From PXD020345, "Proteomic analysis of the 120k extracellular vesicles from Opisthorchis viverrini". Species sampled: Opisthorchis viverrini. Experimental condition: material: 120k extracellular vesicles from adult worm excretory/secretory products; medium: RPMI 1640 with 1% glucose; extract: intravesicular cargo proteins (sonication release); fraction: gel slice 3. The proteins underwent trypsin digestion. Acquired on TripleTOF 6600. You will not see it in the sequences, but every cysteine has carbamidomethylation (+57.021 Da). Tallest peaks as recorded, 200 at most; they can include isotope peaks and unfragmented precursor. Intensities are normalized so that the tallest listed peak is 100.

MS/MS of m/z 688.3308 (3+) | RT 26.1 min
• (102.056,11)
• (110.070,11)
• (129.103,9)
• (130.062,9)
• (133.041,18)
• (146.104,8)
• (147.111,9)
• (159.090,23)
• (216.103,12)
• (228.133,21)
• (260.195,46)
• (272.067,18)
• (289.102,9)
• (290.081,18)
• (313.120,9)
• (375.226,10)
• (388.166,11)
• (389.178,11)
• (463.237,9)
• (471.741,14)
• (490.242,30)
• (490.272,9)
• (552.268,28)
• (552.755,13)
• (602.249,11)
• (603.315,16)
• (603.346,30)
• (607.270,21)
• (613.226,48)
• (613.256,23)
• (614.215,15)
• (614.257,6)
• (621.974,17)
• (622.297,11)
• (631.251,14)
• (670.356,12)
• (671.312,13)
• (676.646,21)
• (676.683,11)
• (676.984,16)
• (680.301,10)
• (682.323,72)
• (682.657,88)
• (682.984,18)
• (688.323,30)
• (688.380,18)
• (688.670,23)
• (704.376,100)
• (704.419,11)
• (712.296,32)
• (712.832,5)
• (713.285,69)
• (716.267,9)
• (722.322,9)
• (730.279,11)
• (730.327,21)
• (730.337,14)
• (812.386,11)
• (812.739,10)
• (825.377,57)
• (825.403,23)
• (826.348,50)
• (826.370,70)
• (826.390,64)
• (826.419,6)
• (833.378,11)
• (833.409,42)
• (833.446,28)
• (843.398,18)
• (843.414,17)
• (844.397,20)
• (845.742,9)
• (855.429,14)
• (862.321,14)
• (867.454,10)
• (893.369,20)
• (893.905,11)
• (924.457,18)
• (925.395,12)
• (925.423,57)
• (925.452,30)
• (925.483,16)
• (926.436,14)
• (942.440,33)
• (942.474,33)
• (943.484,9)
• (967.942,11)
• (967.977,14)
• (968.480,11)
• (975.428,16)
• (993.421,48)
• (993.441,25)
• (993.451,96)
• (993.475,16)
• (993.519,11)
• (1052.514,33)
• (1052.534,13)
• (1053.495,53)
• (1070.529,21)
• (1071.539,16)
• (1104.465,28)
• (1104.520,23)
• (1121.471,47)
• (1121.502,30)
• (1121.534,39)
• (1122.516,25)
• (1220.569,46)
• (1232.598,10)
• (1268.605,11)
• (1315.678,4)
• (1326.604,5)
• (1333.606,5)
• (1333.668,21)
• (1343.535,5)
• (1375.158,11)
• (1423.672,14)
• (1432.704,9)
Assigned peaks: 147.11 = y1+, 260.20 = y2+, 375.23 = y3+, 490.24 = y4+, 603.35 = y5+, 704.38 = y6+, 833.41 = y7+, 993.45 = y8+, 1121.50 = y9+, 1220.57 = y10+, 1333.67 = y11+, 1432.70 = y12+, 924.46 = y15++, 967.98 = y16++, 216.10 = b2+, 631.25 = b5+, 730.33 = b6+, 843.40 = b7+, 942.47 = b8+, 471.74 = b8++, 1070.53 = b9+, 680.30 = b11++, 129.10 = y1-H2O+, 975.43 = y8-H2O+, 1104.47 = y9-NH3+, 552.27 = y9-H2O++, 552.76 = y9-NH3++, 1315.68 = y11-H2O+, 313.12 = b3-H2O+, 613.23 = b5-H2O+, 614.22 = b5-NH3+, 712.30 = b6-H2O+, 713.29 = b6-NH3+, 825.38 = b7-H2O+, 826.37 = b7-NH3+, 925.45 = b8-NH3+, 463.24 = b8-NH3++, 1052.51 = b9-H2O+, 1053.50 = b9-NH3+, 607.27 = b10-NH3++, 671.31 = b11-H2O++, 722.32 = b12-NH3++, 893.37 = b15-H2O++, 893.91 = b15-NH3++, 682.32 = prec-H2O+++, 688.32 = prec+++, 228.13 = internal-VQ, 272.07 = internal-CE-H2O, 289.10 = internal-QC, 290.08 = internal-CE, 388.17 = internal-VQC, 102.06 = immonium E, 110.07 = immonium H, 133.04 = immonium C(cam), 682.66 = prec-H2O+++ isotope, 682.98 = prec-H2O+++ 2nd isotope, 688.67 = prec+++ isotope, 943.48 = b8+ isotope, 968.48 = y16++ isotope, 1071.54 = b9+ isotope, 1122.52 = y9+ isotope
Shortlist:
#1 QSDYHVLVQCETLDDLK [almost certain, 99%]
Formula: C88H139N23O32S; Calculated monoisotopic mass: 2061.9677 Da; Matched intensity: 63%; Backbone bonds with an ion: 14 of 16; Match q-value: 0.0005; Source protein: V-type proton ATPase subunit d 2 (T265_11160, A0A074Z424); Protein's organism: Opisthorchis viverrini